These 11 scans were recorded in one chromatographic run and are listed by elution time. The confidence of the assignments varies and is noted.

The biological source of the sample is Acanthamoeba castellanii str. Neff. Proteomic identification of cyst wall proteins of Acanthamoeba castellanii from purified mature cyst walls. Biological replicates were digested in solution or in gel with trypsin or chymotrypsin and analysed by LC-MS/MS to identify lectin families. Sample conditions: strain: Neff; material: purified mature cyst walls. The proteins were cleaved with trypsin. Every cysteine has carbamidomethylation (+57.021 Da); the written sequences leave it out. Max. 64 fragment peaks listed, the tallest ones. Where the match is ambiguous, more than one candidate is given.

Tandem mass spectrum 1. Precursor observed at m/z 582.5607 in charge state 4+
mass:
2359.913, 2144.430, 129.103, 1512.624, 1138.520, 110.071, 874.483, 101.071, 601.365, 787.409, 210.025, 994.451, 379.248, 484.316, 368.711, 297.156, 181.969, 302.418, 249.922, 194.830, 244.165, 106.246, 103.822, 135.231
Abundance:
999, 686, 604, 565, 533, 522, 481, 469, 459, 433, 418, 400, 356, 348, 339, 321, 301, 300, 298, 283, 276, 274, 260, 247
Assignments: y2 244.165 | y5 601.365 | y8 874.483 | b3 379.248 | y1-H2O 129.103 | imm(Q) 101.071 | imm(H) 110.071
Rank 1: KLHPDQQTTTTTTTTATQKPK
Certainty: 0.60
Could also be: something unlisted (0.40)
Measured neutral mass: 2326.214 Da

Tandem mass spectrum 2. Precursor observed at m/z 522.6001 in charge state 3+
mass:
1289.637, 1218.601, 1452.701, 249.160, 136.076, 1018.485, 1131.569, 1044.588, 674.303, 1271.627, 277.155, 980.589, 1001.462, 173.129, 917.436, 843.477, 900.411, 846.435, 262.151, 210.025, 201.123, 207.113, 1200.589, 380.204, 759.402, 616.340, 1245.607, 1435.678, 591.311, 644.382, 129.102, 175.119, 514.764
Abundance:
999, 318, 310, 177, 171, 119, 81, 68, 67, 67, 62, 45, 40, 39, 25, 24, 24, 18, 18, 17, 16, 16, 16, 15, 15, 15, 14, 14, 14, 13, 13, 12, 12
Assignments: y1 175.119 | y6 674.303 | y8 917.436 | y9 1018.485 | y10 1131.569 | y11 1218.601 | y12 1289.637 | y13 1452.701 | b2 277.155 | y8-NH3 900.411 | y9-NH3 1001.462 | y11-H2O 1200.589 | y12-H2O 1271.627 | y13-NH3 1435.678 | a2 249.160 | int. SI-CO 173.129 | int. SI 201.123 | imm(Y) 136.076
Rank 1: LYASITSRPGQCGR
Certainty: 0.99
Protein match: 40S ribosomal protein S8 (ACA1_288920, L8HJ08)
Residues: 210-223
Species: Acanthamoeba castellanii
Measured neutral mass: 1564.778 Da
Stretches of unproven order: S7-R8, P9-G13

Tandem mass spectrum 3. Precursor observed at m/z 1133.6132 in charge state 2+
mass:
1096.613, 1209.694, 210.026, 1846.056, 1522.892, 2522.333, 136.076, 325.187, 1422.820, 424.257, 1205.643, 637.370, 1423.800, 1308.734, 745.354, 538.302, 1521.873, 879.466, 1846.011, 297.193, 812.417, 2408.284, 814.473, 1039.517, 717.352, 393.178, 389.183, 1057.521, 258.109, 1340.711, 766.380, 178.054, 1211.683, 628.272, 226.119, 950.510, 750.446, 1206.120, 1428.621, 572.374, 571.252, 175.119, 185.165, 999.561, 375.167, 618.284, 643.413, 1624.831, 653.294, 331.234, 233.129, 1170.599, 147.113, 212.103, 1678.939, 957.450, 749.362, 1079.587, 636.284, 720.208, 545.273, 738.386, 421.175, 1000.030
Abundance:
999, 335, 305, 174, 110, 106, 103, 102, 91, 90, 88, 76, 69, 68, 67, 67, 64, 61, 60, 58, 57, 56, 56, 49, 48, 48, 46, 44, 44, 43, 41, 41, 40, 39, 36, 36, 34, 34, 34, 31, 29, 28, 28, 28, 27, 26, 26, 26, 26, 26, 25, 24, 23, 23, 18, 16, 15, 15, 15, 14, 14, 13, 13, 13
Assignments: y1 147.113 | y3 331.234 | y6 572.374 | y7 643.413 | y9 814.473 | y11 999.561 | y12 1096.613 | y13 1209.694 | y15 1422.820 | y16 1521.873 | y20 1846.056 | b3 258.109 | b4 421.175 | b8 745.354 | b11 1057.521 | b12 1170.599 | y12-NH3 1079.587 | b6-H2O 571.252 | b7-H2O 628.272 | b11-H2O 1039.517 | a4 393.178 | a8 717.352 | int. PAG 226.119 | int. PAGV 325.187 | int. AGYP 389.183 | int. NVLP 424.257 | int. PAGVVN 538.302 | imm(Y) 136.076
Rank 1: EAGYPAGVVNVLPGQGNAGALLAK
Certainty: 0.99
Protein match: Aldehyde dehydrogenase, mitochondrial, putative (ACA1_280650, L8H998)
Residues: 249-272
Species: Acanthamoeba castellanii
Measured neutral mass: 2265.212 Da
Stretches of unproven order: E1-G3, P5-V8, N10-V11, G14-Q15, G16-N17, G19-L21, L22-A23

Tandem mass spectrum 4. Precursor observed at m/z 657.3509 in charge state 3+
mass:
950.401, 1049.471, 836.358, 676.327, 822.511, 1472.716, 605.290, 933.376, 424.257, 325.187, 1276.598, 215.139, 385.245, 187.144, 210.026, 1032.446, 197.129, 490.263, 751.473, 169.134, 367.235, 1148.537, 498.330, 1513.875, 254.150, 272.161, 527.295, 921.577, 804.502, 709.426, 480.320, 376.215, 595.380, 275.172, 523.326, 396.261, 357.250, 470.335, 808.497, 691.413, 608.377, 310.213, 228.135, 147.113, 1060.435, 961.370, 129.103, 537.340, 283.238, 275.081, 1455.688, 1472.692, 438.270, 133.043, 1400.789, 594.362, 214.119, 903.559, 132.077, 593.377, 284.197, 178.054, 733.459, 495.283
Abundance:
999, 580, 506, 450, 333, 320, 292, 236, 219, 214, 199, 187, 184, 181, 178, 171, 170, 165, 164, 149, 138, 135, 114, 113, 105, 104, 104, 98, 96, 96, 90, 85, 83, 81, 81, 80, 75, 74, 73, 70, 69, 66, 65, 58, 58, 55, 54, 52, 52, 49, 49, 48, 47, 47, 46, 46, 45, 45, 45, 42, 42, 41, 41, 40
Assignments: y1 147.113 | y3 275.172 | y4 376.215 | y5 490.263 | y6 605.290 | y7 676.327 | y8 836.358 | y9 950.401 | y10 1049.471 | y11 1148.537 | y13 1276.598 | y15 1472.716 | b2 215.139 | b4 385.245 | b5 498.330 | b6 595.380 | b8 751.473 | b9 822.511 | b10 921.577 | y1-H2O 129.103 | y9-NH3 933.376 | y10-NH3 1032.446 | y15-NH3 1455.688 | b2-H2O 197.129 | b3-H2O 310.213 | b4-H2O 367.235 | b5-H2O 480.320 | b8-H2O 733.459 | b9-H2O 804.502 | a2 187.144 | a4 357.250 | a5 470.335 | int. VN 214.119 | int. VGA 228.135 | int. PVG 254.150 | int. TLG 272.161 | int. NC 275.081 | int. LGL 284.197 | int. PVGA 325.187 | int. PVGAV 424.257 | int. PVGAVV 523.326 | imm(C(cam)) 133.043
Rank 1: ITLGLPVGAVVNCADNTGAK
Certainty: 0.99
Protein match: 60S ribosomal protein L23, putative (ACA1_203760, L8GW62)
Residues: 16-35
Species: Acanthamoeba castellanii
Measured neutral mass: 1969.031 Da
Stretches of unproven order: I1-T2, L3-G4, G18-A19

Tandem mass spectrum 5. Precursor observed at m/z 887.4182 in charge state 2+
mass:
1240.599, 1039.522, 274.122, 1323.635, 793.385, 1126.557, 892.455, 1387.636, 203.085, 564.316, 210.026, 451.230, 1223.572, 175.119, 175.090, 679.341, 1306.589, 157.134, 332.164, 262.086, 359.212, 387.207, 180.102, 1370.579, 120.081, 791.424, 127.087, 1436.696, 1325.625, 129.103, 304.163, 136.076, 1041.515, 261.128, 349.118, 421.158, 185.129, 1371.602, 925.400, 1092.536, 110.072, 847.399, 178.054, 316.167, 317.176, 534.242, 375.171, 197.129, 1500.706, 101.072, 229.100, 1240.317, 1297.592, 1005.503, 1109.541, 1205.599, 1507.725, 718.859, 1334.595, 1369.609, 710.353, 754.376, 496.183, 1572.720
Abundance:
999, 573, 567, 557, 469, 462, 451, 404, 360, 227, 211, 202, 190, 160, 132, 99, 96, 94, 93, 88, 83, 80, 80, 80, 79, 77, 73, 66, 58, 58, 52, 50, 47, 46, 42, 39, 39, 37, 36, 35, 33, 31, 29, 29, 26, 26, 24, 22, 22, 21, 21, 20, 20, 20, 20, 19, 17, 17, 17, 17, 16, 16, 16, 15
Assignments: y1 175.119 | y2 304.163 | y3 451.230 | y4 564.316 | y5 679.341 | y6 793.385 | y7 892.455 | y8 1039.522 | y9 1126.557 | y10 1240.599 | y11 1387.636 | y12 1500.706 | b2 203.085 | b3 274.122 | b4 387.207 | b5 534.242 | y10-NH3 1223.572 | y11-CH4SO 1323.635 | b12-NH3 1306.589 | a2 175.090 | a4 359.212 | int. AI-CO 157.134 | int. AI 185.129 | int. IM[+15.9949] 261.128 | int. M[+15.9949]N 262.086 | int. MAI 316.167 | int. AIM[+15.9949] 332.164 | int. M[+15.9949]NS 349.118 | int. IM[+15.9949]N 375.171 | imm(F) 120.081
Rank 1: AMAIM[+15.9949]NSFVNDIFER
Certainty: 0.99
Protein match: Histone H2B (ACA1_265860, L8H4F8)
Residues: 87-101
Species: Acanthamoeba castellanii
Measured neutral mass: 1772.822 Da
Stretches of unproven order: A1-M2

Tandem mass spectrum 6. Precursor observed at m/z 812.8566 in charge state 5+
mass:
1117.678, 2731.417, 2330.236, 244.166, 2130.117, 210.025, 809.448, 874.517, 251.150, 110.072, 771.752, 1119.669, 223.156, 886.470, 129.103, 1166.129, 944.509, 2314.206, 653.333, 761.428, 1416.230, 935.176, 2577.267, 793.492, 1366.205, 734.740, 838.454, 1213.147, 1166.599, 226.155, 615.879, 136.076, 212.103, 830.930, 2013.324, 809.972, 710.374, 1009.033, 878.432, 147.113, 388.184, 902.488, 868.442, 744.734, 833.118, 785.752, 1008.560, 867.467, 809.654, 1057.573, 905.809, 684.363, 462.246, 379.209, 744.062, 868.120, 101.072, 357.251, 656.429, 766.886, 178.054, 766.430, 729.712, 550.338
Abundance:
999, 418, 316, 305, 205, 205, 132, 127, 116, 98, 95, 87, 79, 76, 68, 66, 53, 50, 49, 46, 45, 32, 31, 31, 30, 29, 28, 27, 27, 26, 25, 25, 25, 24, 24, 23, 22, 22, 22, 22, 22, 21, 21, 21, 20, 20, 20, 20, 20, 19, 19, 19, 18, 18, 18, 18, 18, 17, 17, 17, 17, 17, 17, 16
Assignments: y1 147.113 | y2 244.166 | y3 357.251 | y6 656.429 | y7 793.492 | y10 1117.678 | y11^2 615.879 | b2 251.150 | b3 379.209 | b11^2 653.333 | b13^2 766.886 | b14^2 830.930 | b18 2130.117 | b20 2330.236 | b25 2731.417 | b25^2 1366.205 | y1-H2O 129.103 | y2-H2O 226.155 | y10-H2O^2 550.338 | b21-H2O^2 1213.147 | a2 223.156 | parent-NH3^5 809.448 | int. PN 212.103 | int. PNIH 462.246 | imm(Q) 101.072 | imm(H) 110.072 | parent-NH3^5 13C 809.654
Rank 1: HIQLAVRNDEELNKLLQDVTISSGGVIPNIHSVLIPK
Certainty: 0.90
Protein match: Histone H2A (ACA1_364730, L8GLJ4)
Residues: 93-129
Species: Acanthamoeba castellanii
Measured neutral mass: 4059.247 Da
Stretches of unproven order: H1-I2, L4-E11, L12-N13, L15-D18, V19-T20, I21-G25, P28-I30, S32-L34

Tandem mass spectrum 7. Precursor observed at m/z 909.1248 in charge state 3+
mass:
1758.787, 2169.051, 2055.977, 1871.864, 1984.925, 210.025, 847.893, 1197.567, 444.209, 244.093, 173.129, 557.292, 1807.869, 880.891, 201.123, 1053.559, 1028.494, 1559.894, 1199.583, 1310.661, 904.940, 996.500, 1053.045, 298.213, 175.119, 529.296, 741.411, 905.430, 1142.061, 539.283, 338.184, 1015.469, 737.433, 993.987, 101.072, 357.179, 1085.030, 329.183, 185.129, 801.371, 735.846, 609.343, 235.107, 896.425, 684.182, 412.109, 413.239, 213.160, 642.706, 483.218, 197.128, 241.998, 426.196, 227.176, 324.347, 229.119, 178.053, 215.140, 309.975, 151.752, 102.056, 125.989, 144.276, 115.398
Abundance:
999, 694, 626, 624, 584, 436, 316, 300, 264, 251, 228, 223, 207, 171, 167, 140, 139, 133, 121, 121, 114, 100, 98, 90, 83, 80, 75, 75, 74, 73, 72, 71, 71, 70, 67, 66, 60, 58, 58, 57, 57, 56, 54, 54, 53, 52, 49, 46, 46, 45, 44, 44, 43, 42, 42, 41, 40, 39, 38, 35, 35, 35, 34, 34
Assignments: y1 175.119 | y2 338.184 | y5 609.343 | y6 737.433 | y10 1197.567 | y11 1310.661 | y15 1758.787 | y16 1871.864 | y17 1984.925 | y18 2055.977 | y18^2 1028.494 | y19 2169.051 | y19^2 1085.030 | b2 201.123 | b3 329.183 | b4 444.209 | b5 557.292 | b7 741.411 | y16-CH4SO 1807.869 | y18-CH4SO^2 996.500 | y19-CH4SO^2 1053.045 | b4-H2O 426.196 | b5-H2O 539.283 | a2 173.129 | a5 529.296 | int. IA 185.129 | int. II 227.176 | int. DI 229.119 | int. QD 244.093 | int. IIA 298.213 | int. LQD 357.179 | int. DIIA 413.239 | imm(Q) 101.072 | imm(E) 102.056
Rank 1: SLQDIIAILGM[+15.9949]DELSEEDKATVYR
Certainty: 0.99
Protein match: ATP synthase subunit beta (ACA1_367940, L8GXZ0)
Residues: 453-476
Species: Acanthamoeba castellanii
Measured neutral mass: 2724.353 Da
Stretches of unproven order: S1-L2, G10-E13, S15-D18, A20-V22

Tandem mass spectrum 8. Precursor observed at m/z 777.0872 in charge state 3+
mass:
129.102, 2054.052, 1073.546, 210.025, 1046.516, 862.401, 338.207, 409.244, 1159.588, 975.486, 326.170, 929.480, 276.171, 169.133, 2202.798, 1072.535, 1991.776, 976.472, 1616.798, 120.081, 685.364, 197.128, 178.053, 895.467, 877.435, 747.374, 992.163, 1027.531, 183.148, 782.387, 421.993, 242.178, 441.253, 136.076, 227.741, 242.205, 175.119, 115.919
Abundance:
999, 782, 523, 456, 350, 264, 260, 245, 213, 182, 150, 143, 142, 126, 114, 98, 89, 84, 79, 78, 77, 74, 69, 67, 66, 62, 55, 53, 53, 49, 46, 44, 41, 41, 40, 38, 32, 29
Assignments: y5 747.374 | y6 862.401 | y7 975.486 | y8 1046.516 | y9 1159.588 | y15^2 929.480 | y17 2054.052 | y17^2 1027.531 | y17^3 685.364 | b2 276.171 | y1-H2O 129.102 | int. PVE 326.170 | imm(F) 120.081
Rank 1: FKPVEIVDEIIALDEEWRK
Certainty: 0.90
Protein match: serine--tRNA ligase (ACA1_274400, L8GI72)
Residues: 27-45
Species: Acanthamoeba castellanii
Measured neutral mass: 2328.240 Da
Stretches of unproven order: F1-K2, P3-V4, E5-I10, E15-K19

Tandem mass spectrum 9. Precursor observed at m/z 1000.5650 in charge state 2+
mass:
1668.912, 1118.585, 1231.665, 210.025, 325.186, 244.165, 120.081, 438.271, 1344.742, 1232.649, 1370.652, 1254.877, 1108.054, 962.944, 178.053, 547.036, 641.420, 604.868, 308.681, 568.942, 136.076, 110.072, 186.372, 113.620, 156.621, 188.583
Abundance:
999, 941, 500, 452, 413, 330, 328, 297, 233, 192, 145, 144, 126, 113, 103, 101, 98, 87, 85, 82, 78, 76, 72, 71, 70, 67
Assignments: y2 244.165 | y11 1118.585 | y12 1231.665 | y13 1344.742 | y17 1668.912 | int. NLP 325.186 | int. INLP 438.271 | imm(F) 120.081
Rank 1: LAFPGGLLLGDSAGFINLPK
Certainty: 0.90
Protein match: Electron transfer flavoprotein-ubiquinone oxidoreductase (ACA1_052640, L8H783)
Residues: 380-399
Species: Acanthamoeba castellanii
Measured neutral mass: 1999.115 Da
Stretches of unproven order: L1-F3, P4-L7, G10-L18, P19-K20

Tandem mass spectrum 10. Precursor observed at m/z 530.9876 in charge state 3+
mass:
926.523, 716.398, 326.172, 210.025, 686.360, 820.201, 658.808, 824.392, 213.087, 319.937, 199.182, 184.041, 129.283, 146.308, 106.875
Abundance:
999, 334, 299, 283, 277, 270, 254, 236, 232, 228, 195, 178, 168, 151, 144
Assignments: y6 716.398 | y8 926.523 | a2 199.182 | int. LPD 326.172
Rank 1: ILPDIIPILEEGLR
Certainty: 0.60
Could also be: something unlisted (0.40)
Measured neutral mass: 1589.941 Da

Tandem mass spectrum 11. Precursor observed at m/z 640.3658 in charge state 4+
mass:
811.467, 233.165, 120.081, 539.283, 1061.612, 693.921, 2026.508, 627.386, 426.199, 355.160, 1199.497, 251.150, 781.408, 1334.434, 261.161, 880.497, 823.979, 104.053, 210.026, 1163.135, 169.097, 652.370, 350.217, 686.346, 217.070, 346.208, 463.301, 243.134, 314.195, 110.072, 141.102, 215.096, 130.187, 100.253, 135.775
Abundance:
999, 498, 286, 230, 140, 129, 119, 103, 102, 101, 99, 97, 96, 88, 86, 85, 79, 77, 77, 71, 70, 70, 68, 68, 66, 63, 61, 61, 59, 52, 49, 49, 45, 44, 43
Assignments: y3 346.208 | y6 627.386 | y6^2 314.195 | y8 811.467 | y10 1061.612 | y13^2 693.921 | y15^2 823.979 | y16^2 880.497 | b2 261.161 | b7 686.346 | a2 233.165 | int. PA-CO 141.102 | int. PA 169.097 | int. LE 243.134 | int. LH 251.150 | int. VLH 350.217 | int. PAAD 355.160 | int. PAADA 426.199 | int. IVLH 463.301 | int. PAADAL 539.283 | imm(M) 104.053 | imm(H) 110.072 | imm(F) 120.081
Rank 1: FLPAADALLEMIVLHLPSPAIAQK
Certainty: 0.90
Protein match: Eukaryotic translation elongation factor 2, putative (ACA1_220140, L8GT20)
Residues: 325-348
Species: Acanthamoeba castellanii
Measured neutral mass: 2557.434 Da
Stretches of unproven order: F1-L2, P3-A7, E10-M11, I12-L14, H15-L16, P17-S18, P19-I21, A22-K24